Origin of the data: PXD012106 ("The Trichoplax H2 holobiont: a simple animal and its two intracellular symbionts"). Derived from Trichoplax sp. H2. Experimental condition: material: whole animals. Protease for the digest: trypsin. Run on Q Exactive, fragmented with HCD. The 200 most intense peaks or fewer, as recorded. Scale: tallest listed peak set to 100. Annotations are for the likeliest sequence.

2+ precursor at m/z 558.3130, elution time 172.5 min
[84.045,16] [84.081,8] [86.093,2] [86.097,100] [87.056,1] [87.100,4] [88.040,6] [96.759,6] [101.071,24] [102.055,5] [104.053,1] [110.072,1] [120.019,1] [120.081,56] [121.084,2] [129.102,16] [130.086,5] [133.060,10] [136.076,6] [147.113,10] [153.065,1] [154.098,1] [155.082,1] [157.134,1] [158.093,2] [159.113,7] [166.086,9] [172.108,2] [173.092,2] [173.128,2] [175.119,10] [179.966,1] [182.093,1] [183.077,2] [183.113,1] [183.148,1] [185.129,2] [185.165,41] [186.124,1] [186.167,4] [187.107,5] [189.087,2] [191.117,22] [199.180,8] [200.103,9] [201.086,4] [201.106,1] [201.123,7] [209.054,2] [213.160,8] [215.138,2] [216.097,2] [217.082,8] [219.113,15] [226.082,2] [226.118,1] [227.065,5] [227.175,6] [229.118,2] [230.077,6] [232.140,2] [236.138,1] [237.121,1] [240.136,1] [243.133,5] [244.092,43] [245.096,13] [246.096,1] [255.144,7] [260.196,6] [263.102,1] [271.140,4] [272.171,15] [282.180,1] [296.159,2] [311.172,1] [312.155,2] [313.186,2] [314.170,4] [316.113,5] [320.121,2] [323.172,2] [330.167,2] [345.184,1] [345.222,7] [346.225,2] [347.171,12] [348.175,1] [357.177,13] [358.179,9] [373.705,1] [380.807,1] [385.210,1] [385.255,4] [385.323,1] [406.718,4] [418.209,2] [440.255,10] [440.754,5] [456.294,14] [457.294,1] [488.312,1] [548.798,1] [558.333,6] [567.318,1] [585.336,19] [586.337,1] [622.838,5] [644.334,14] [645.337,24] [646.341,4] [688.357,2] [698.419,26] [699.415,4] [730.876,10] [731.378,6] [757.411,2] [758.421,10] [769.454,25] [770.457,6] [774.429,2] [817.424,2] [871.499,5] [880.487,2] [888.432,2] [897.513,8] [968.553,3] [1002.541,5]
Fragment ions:
ion	m/z
y1 +R	175.119
y2 +P	272.171
y3 +L	385.255
y4 +A	456.294
y5 +E	585.336
y6 +L	698.419
y7 +A	769.454
y8 +Q	897.513
y9 +A	968.553
b2 +FA	219.113
b3 +Q	347.171
b4 +A	418.209
y1-NH3	158.093
y2-NH3	255.144
y8-NH3	880.487
y8-H2O 2+	440.255
a2	191.117
internal-AL-CO	157.134
internal-AQ-CO	172.108
internal-EA-CO	173.092
internal-EA-H2O	183.077
internal-AL	185.129
internal-AQ	200.103
internal-EA	201.086
internal-LE-CO	215.138
internal-LE	243.133
internal-AQA	271.140
internal-ALP	282.180
internal-ALE-H2O	296.159
internal-QAL	313.186
internal-ALE	314.170
internal-ALEA	385.210
imm(E-H2O)	84.045
imm(L/I)	86.097
imm(Q)	101.071
imm(E)	102.055
imm(F)	120.081
imm(L/I) 13C	87.100
imm(F) 13C	121.084
internal-AQ 13C	201.106
b3 13C	348.175
y8-H2O 2+ 13C	440.754
y4 13C	457.294
y5 13C	586.337
y7 13C	770.457
Sequences that fit:
1. FAQALEALPR: 0.99
PTMs: none
Matched intensity: 51%
Cleavages seen: 9 of 9
Protein: T-complex protein 1 subunit theta (TRIADDRAFT_25783, B3RYD2)